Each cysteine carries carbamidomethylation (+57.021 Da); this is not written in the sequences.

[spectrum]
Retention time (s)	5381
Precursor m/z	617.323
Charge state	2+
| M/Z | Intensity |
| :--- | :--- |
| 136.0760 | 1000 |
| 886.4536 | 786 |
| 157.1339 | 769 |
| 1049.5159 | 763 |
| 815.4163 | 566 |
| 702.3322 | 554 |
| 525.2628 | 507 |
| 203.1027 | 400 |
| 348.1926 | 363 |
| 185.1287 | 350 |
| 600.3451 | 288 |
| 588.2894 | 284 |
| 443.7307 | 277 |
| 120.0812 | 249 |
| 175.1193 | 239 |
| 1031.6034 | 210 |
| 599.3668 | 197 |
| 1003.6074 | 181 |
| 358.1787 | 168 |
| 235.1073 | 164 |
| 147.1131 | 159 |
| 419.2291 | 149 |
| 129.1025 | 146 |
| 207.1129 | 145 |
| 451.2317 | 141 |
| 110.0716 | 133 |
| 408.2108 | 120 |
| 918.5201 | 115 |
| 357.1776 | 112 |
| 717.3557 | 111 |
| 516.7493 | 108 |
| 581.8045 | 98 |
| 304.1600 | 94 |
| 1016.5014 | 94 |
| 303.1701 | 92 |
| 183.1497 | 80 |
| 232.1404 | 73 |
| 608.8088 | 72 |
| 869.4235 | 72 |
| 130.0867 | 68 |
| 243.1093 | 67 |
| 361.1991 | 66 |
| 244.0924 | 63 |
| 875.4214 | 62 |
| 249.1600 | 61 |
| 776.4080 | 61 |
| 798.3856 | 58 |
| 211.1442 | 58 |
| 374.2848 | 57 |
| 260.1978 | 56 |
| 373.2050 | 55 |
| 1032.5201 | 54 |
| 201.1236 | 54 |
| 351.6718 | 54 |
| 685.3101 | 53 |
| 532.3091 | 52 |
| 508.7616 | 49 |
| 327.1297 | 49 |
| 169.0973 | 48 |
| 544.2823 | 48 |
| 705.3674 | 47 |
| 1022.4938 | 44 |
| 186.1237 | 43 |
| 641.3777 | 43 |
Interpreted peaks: 175.1193 -> y1 +R, 304.1600 -> y2 +E, 451.2317 -> y3 +F, 588.2894 -> y4 +H, 702.3322 -> y5 +N, 351.6718 -> y5++, 815.4163 -> y6 +L, 408.2108 -> y6++, 886.4536 -> y7 +A, 443.7307 -> y7++, 1049.5159 -> y8 +Y, 525.2628 -> y8++, 581.8045 -> y9++ +L, 185.1287 -> b2 +AL, 348.1926 -> b3 +Y, 419.2291 -> b4 +A, 532.3091 -> b5 +L, 685.3101 -> y5-NH3, 798.3856 -> y6-NH3, 869.4235 -> y7-NH3, 516.7493 -> y8-NH3++, 157.1339 -> a2, 608.8088 -> precursor-NH3++, 207.1129 -> YA-CO internal, 235.1073 -> YA internal, 110.0716 -> Imm-H, 120.0812 -> Imm-F, 136.0760 -> Imm-Y
Candidates, best first: {"ALYALNHFER": 0.99}
Elemental formula: C57H84N16O15
Matched intensity: 70%
Bond coverage: 9 of 9
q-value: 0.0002
Observed mass: 1232.631 Da
Order not fixed by the main ion series: none

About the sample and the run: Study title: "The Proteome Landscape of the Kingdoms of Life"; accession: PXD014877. Sample details: organism: Gallus gallus; fraction: high-pH fraction 7. For digestion, trypsin was used. Acquisition details: instrument Q Exactive, fragmentation HCD.